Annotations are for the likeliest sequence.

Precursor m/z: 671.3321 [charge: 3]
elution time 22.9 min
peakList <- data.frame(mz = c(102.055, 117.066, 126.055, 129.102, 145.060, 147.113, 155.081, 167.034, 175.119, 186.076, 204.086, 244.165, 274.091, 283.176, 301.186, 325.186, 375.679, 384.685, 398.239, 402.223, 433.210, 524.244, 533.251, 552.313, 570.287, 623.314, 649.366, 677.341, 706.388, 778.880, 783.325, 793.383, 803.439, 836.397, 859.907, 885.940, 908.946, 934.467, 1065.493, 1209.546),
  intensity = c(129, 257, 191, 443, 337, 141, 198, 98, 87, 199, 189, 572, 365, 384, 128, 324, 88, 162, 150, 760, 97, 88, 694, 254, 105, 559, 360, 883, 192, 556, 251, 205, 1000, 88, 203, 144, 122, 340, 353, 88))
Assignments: 147.113 -> y1 | 301.186 -> y3 | 398.239 -> y4 | 552.313 -> y6 | 649.366 -> y7 | 325.186 -> y7^2 | 706.388 -> y8 | 803.439 -> y9 | 402.223 -> y9^2 | 793.383 -> y18^2 | 885.940 -> y20^2 | 934.467 -> y21^2 | 623.314 -> y21^3 | 145.060 -> b2 | 1209.546 -> b14 | 129.102 -> y1-H2O | 283.176 -> y3-H2O | 117.066 -> a2 | 524.244 -> internal-PGPQGS
Top hit: GSPGKPGPQGSSGDPGPPGPPGK
How sure: 90%
PTMs: none | Calculated mass: 2010.9759 Da | Precursor error: -0.7 ppm | Explained intensity: 52% | Protein: Collectin-12 (COLEC12, Q5KU26) | Protein positions: 512-534 | Observed mass: 2010.974 Da | Order not fixed by the main ion series: G1-S2, G4-K5, P6-D14, P18-G19, P21-G22

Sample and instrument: Sampled organism(s): Homo sapiens. Proteins were digested with trypsin. Fragmentation: HCD.